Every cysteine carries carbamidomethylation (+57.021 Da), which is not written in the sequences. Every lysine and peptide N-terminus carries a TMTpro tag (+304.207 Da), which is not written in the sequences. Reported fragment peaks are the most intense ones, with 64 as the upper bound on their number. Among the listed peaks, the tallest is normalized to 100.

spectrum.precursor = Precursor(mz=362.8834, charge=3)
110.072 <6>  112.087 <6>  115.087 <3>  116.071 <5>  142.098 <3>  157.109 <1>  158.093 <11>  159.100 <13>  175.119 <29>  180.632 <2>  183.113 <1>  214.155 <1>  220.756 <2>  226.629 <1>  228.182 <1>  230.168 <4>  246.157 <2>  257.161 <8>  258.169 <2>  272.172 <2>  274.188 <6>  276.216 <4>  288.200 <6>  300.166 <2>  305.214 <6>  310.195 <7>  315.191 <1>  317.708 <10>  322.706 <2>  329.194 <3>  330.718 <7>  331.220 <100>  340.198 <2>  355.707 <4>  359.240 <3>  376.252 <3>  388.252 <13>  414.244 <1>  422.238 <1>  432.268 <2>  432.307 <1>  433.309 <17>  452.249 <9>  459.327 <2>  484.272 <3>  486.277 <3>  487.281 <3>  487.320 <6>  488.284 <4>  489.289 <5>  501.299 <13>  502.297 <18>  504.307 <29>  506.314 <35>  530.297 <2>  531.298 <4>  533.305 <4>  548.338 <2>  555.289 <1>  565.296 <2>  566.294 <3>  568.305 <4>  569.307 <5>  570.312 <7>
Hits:
  AQSHIAR - 0.98
Modified residues: only the fixed ones
Theoretical neutral mass: 1085.6266 Da
Precursor mass error: +1.6 ppm
Bonds covered: 5 of 6
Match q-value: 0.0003
Neutral mass: 1085.628 Da
Order not fixed by the main ion series: S3-H4
Peak identities:
- H immonium, 110.072
- R-NH3 immonium, 112.087
- y1-H2O+, 157.109
- y1-NH3+, 158.093
- y1+, 175.119
- y2+, 246.157
- tag ion, 305.214
- y3+, 359.240
- b1+, 376.252
- b2-NH3+, 487.281
- b2+, 504.307

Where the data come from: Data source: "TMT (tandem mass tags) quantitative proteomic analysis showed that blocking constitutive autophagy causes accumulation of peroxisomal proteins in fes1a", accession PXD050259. The sample analysed here came from Arabidopsis thaliana. Sample details: material: seedlings; medium: MS solid medium. Proteolysis was carried out with trypsin. Mass spectrometer: Q Exactive HF. Fragmentation method: HCD.